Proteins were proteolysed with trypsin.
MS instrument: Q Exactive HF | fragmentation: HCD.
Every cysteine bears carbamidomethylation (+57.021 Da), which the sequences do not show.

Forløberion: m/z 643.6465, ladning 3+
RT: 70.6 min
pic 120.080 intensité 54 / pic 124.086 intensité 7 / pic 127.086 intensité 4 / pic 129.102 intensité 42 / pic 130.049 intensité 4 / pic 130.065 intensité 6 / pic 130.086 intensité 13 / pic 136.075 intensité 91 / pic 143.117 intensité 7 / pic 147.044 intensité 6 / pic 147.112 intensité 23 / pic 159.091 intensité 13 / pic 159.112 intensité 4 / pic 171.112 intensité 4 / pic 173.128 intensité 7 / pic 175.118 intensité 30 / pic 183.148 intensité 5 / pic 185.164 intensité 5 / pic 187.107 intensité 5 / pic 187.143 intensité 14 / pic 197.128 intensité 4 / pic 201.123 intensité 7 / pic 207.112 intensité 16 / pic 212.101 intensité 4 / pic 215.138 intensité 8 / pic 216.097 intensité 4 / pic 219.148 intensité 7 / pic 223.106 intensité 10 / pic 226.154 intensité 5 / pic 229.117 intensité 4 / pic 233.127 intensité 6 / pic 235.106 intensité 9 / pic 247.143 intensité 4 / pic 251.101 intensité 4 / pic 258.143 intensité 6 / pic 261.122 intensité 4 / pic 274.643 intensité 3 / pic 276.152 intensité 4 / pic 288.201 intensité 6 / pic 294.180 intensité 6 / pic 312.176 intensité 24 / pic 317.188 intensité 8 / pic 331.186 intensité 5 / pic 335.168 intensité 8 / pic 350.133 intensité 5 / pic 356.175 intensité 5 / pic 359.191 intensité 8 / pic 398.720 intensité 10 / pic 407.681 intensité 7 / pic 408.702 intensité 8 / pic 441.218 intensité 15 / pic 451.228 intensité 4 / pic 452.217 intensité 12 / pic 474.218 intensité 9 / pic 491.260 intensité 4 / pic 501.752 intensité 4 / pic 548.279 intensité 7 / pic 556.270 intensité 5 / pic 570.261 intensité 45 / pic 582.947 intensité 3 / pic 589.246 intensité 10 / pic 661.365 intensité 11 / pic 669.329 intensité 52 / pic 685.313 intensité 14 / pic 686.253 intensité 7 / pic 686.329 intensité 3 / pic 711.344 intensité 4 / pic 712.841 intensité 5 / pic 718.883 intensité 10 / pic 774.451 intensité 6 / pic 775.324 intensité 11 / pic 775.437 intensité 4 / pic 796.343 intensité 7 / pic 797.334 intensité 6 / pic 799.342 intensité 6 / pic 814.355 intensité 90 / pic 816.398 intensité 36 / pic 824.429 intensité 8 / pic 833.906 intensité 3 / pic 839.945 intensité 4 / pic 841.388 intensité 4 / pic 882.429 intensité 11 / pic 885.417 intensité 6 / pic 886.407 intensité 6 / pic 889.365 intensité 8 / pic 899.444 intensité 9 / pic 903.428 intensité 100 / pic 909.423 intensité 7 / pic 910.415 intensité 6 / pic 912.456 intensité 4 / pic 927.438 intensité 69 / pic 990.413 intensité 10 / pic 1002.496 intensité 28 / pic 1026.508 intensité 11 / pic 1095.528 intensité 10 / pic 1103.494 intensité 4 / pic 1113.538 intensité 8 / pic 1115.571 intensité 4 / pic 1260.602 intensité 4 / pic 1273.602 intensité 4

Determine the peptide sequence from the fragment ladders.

The precursor at m/z 643.6465 with charge 3+ has a neutral mass of 1927.918 Da.

The y series is read from the C-terminus and starts from water plus a proton (19.018):
y1 175.118: +156.100 = R
y2 312.176: +137.058 = H
y3 441.218: +129.042 = E
y4 570.261: +129.043 = E
y5 669.329: +99.068 = V
y6 816.398: +147.069 = F
y7 903.428: +87.030 = S
y8 1002.496: +99.068 = V
y9 1115.571: +113.075 = L/I
Going from the last y ion to the whole peptide (MH+): 813.35 = a gap, not read here

b fragments, read from the N-terminus, starting with one proton (1.007):
b2 226.154: +225.147 = maybe K + P; order not shown
b(n) 556.270: +330.116 = a gap, not read here
b(n) 685.313: +129.043 = E
b(n) 814.355: +129.042 = E
b(n) 927.438: +113.083 = L/I
b(n) 1026.508: +99.070 = V
b(n) 1113.538: +87.030 = S
b(n) 1260.602: +147.064 = F

Reading, N- to C-terminus: (225.147 Da)(330.116 Da)EELVSFVEEHR (unresolved stretches are given as masses). L stands for leucine or isoleucine, which have the same mass.

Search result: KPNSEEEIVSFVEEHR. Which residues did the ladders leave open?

225.147: KP, 225.148 by calculation
330.116: NSE, 330.118 by calculation
The peptide's calculated mass is 1927.928 Da.

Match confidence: near certain
Marked peaks: 903.428 y7, 814.355 b7, 927.438 b8, 120.080 imm. F, 669.329 y5, 570.261 y4, 816.398 y6, 175.118 y1, 1002.496 y8, 312.176 y2, 207.112 SF-CO internal, 441.218 y3, 685.313 b6, 452.217 y7++, 1026.508 b9, 1095.528 b10-H2O, 899.444 a8, 235.106 SF internal, 335.168 y5++, 408.702 y6++, 1113.538 b10, 407.681 b7++, 219.148 FV-CO internal, 796.343 b7-H2O, 909.423 b8-H2O, 201.123 VE-CO internal, 910.415 b8-NH3, 885.417 y7-H2O, 886.407 y7-NH3, 797.334 b7-NH3, 556.270 b5, 187.107 VS internal, 226.154 b2, 229.117 VE internal, 1115.571 y9, 212.101 PN internal, 1260.602 b11, 501.752 y8++, 159.112 VS-CO internal, 247.143 FV internal